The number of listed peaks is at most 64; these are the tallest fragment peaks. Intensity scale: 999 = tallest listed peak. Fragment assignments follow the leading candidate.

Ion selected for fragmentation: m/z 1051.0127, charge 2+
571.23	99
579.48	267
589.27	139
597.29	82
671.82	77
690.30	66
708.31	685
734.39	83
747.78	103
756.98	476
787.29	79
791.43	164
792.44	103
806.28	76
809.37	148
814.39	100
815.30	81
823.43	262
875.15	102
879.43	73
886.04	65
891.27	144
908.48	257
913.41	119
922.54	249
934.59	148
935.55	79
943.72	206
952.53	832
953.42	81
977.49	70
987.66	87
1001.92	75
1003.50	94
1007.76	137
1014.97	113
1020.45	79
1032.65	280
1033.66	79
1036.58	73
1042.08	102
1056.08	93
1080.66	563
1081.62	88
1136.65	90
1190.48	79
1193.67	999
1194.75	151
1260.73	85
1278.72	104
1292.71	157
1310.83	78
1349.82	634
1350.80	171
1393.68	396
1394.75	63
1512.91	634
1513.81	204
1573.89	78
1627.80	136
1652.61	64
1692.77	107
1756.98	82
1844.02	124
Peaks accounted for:
571.23	b5-H2O
579.48	y5
589.27	b5
597.29	y10(2+)
690.30	y6-H2O
708.31	y6
734.39	b6-H2O
756.98	y13(2+)
791.43	b7-H2O
792.44	b7-H2O M+1
809.37	b7
814.39	y14(2+)
823.43	y7
908.48	b8
922.54	y16(2+)
952.53	y8
953.42	y8 M+1
1003.50	b9-H2O
1042.08	parent-H2O(2+)
1080.66	y9
1081.62	y9 M+1
1193.67	y10
1194.75	y10 M+1
1260.73	b11-H2O
1278.72	b11
1292.71	y11
1349.82	y12
1350.80	y12 M+1
1393.68	b12
1394.75	b12 M+1
1512.91	y13
1513.81	y13 M+1
1627.80	y14
1692.77	b15
1756.98	y15
1844.02	y16
Candidate peptides:
- [+57.0215]-SLSEDYGVLKEDEGIAYR (prob. 0.45)

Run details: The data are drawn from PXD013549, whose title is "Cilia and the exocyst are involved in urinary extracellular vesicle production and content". The sample was sourced from Canis lupus familiaris. Sample conditions: strain: MDCK; material: extracellular vesicles from conditioned medium; medium: MEM with 5% exosome-depleted FBS; extract: ultracentrifugation pellet, tryptic digest. Protease for the digest: trypsin. Spectrometer: LTQ Orbitrap Elite. Fragments were measured at unit resolution, so match them within 0.5 m/z.